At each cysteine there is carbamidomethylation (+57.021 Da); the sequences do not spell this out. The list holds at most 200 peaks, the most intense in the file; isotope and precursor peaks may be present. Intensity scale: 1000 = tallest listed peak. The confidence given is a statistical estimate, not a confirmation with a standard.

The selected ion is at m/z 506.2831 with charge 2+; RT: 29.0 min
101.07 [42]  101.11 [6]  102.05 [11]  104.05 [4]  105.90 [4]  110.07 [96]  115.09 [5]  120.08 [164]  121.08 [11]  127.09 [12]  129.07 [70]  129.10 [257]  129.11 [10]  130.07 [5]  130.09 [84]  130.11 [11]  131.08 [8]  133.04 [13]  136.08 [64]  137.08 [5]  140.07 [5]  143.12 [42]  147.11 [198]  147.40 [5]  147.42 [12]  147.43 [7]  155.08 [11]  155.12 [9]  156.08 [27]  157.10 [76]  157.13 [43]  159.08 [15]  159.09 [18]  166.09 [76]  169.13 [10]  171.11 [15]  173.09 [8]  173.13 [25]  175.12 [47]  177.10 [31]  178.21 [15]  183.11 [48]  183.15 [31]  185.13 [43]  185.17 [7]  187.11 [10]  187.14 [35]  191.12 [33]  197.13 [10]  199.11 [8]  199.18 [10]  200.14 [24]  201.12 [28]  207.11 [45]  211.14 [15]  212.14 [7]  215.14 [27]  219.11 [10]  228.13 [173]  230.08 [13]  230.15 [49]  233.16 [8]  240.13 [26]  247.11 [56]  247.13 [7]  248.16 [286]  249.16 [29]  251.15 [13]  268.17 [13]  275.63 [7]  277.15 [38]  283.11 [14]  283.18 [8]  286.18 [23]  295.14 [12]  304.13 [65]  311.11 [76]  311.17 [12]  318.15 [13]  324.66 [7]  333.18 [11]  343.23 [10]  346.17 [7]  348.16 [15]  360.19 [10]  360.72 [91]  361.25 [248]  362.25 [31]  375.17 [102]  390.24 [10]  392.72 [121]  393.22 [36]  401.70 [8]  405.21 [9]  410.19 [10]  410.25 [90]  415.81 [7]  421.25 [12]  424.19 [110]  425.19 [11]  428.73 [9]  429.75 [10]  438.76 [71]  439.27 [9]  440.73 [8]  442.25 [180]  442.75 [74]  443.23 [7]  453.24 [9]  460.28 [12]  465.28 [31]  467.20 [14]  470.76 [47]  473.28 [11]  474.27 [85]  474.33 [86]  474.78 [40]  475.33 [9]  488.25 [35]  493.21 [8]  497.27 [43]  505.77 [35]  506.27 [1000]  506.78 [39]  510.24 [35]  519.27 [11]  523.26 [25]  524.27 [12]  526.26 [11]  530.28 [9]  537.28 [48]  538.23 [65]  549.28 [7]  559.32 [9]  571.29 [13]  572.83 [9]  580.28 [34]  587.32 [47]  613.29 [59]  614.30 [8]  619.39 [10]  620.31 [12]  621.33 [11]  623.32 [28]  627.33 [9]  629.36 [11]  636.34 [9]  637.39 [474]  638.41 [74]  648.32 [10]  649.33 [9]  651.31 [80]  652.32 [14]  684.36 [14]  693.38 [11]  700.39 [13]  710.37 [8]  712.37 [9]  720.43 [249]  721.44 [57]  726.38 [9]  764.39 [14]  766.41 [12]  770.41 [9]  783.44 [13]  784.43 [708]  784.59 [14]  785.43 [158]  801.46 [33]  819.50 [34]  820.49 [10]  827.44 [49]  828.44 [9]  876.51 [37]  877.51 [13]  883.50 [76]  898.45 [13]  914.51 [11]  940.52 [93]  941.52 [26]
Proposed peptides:
1. AGVM[Oxidation]YIITK, probability 99%
PTMs: oxidation on M4; Elemental formula: C46H78N10O13S; Theoretical neutral mass: 1010.5471 Da; Backbone bonds with an ion: 8 of 8; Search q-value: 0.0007; Measured neutral mass: 1010.552 Da; Specificity: one end was not made by the enzyme
Peak identities: y1 = 147.11 | y2 = 248.16 | y3 = 361.25 | y4 = 474.33 | y5 = 637.39 | y6 = 784.43 | y6++ = 392.72 | y7 = 883.50 | y7++ = 442.25 | y8 = 940.52 | y8++ = 470.76 | b2 = 129.07 | b3 = 228.13 | b4 = 375.17 | b5 = 538.23 | b6 = 651.31 | y1-H2O = 129.10 | y1-NH3 = 130.09 | y2-H2O = 230.15 | y3-H2O = 343.23 | y5-H2O = 619.39 | y6-CH4SO = 720.43 | y6-CH4SO++ = 360.72 | y7-CH4SO = 819.50 | y7-CH4SO++ = 410.25 | y8-CH4SO = 876.51 | y8-CH4SO++ = 438.76 | b4-CH4SO = 311.17 | b6-CH4SO = 587.32 | b8-CH4SO = 801.46 | a2 = 101.07 | a3 = 200.14 | a5 = 510.24 | a6 = 623.32 | p-H2O++ = 497.27 | p++ = 506.27 | GV internal = 157.10 | IT-CO internal = 187.14 | IT-H2O internal = 197.13 | IT internal = 215.14 | VM[Oxidation]-CO internal = 219.11 | VM[Oxidation] internal = 247.11 | YI-CO internal = 249.16 | YI internal = 277.15 | M[Oxidation]Y-CO internal = 283.11 | GVM[Oxidation] internal = 304.13 | M[Oxidation]Y internal = 311.11 | YII internal = 390.24 | M[Oxidation]YI internal = 424.19 | GVM[Oxidation]Y internal = 467.20 | VM[Oxidation]YI internal = 523.26 | M[Oxidation]YII internal = 537.28 | imm. K = 101.11 | imm. M = 104.05 | imm. Y = 136.08 | imm. Y iso1 = 137.08 | y3 iso1 = 362.25 | y6++ iso1 = 393.22 | M[Oxidation]YI internal iso1 = 425.19 | y8-CH4SO++ iso1 = 439.27 | y7++ iso1 = 442.75 | y4 iso1 = 475.33 | p++ iso1 = 506.78 | VM[Oxidation]YI internal iso1 = 524.27 | y5 iso1 = 638.41 | b6 iso1 = 652.32 | y6-CH4SO iso1 = 721.44 | y6 iso1 = 785.43 | y7-CH4SO iso1 = 820.49 | y8-CH4SO iso1 = 877.51 | y8 iso1 = 941.52

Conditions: Sample conditions: run type: standard; material: synthetic tryptic peptide pool. The fragmentation method was HCD, and the measurements were made on Orbitrap Fusion ETD. Material: synthetic peptides.